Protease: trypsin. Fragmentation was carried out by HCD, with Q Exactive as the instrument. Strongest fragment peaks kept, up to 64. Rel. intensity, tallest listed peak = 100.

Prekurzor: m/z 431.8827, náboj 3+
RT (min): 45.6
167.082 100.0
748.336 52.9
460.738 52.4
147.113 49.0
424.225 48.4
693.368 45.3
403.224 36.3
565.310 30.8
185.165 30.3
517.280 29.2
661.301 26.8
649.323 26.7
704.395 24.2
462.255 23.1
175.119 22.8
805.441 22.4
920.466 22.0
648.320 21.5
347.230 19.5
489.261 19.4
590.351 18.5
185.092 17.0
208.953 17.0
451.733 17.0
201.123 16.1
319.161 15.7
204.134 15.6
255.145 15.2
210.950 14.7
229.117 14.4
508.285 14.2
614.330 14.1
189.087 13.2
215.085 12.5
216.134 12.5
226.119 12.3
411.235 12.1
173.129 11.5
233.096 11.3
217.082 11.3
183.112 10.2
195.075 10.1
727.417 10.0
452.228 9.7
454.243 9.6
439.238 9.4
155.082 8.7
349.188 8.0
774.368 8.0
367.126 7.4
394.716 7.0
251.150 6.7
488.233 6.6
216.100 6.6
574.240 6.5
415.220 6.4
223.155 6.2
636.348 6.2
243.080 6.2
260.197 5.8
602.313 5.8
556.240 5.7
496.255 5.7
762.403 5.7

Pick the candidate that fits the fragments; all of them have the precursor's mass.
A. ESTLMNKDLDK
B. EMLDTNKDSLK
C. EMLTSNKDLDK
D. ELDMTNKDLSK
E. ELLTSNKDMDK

B fits best. b and y ions matched to peaks: 2 for A, 11 for B, 4 for C, 7 for D and 1 for E.

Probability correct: 99%
Marked peaks:
147.113	y1
260.197	y2
347.230	y3
462.255	y4
590.351	y5
704.395	y6
805.441	y7
403.224	y7(2+)
920.466	y8
460.738	y8(2+)
517.280	y9(2+)
451.733	y8-H2O(2+)
452.228	y8-NH3(2+)
243.080	b2-H2O
233.096	a2